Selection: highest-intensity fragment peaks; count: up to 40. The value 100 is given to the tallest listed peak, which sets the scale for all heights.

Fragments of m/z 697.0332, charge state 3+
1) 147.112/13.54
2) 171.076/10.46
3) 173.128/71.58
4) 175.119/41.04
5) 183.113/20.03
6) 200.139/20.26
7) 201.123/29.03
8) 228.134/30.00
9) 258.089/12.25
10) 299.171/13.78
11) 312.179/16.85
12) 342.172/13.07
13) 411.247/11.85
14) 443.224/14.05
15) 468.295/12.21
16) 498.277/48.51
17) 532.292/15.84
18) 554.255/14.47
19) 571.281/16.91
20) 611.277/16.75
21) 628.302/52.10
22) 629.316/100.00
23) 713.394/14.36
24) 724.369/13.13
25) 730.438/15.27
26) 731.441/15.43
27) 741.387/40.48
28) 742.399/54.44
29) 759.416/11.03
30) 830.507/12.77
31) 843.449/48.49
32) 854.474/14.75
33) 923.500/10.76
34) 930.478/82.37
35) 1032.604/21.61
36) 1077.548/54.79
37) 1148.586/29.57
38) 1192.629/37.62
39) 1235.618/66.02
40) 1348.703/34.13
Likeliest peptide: (+57.02)-LGNTQGIISAFSTIMSVHR
Posterior probability: 75%
Other contenders: none found
Measured neutral mass: 2088.078 Da
Peak annotations: 175.119 is y(1); 312.179 is y(2); 411.247 is y(3); 498.277 is y(4); 629.316 is y(5); 742.399 is y(6); 843.449 is y(7); 930.478 is y(8); 1077.548 is y(9); 1148.586 is y(10); 1235.618 is y(11); 1348.703 is y(12); 228.134 is b(2); 443.224 is b(4); 571.281 is b(5); 628.302 is b(6); 741.387 is b(7); 854.474 is b(8); 554.255 is b(5)-NH3; 611.277 is b(6)-NH3; 923.500 is b(9)-H2O; 200.139 is a(2); 713.394 is a(7); 173.128 is internal-IS-CO; 183.113 is internal-IS-H2O; 201.123 is internal-IS; 299.171 is internal-QGI

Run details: The analysed material came from Mus musculus. Conditions of this sample: genotype: wild type. Protein cleavage by trypsin. Precursors were fragmented using HCD; instrument: Q Exactive Plus.